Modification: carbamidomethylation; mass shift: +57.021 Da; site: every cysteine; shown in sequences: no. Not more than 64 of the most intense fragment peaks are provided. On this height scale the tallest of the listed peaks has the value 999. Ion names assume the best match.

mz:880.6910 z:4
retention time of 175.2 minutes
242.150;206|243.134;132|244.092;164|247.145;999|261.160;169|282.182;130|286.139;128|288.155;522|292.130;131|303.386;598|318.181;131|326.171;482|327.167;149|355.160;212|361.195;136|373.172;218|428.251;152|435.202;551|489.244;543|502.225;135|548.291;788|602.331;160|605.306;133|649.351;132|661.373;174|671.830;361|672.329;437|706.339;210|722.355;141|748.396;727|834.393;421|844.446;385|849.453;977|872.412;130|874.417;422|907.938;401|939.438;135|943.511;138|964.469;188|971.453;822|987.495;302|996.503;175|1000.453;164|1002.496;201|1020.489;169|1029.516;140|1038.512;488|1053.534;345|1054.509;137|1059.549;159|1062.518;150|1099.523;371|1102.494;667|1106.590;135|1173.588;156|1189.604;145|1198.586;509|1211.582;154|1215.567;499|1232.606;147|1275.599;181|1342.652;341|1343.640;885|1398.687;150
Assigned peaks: 435.20 is y3 +MER; 548.29 is y4 +L; 661.37 is y5 +L; 748.40 is y6 +S; 849.45 is y7 +T; 996.50 is y8 +F; 1053.53 is y9 +G; 428.25 is b4; 874.42 is b8; 987.50 is b9 +L; 1342.65 is y26-H2O++; 1173.59 is precursor+++; 292.13 is internal SFG; 318.18 is internal GFL
Top hit: KLADQCTGLQGFLVFHSFGGGTGSGFTSLLMER with an M+1 precursor - 0.80; alternatively KLADQCTGLQ[Deamidated]GFLVFHSFGGGTGSGFTSLLMER - 0.05
The extra dalton could be deamidation or an isotope peak.

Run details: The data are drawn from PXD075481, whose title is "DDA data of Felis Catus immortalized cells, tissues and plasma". Species of origin: Felis catus. The sample: material: brain tissue; health: healthy. Protease used: trypsin. MS2 spectra: HCD, acquired on Q Exactive HF.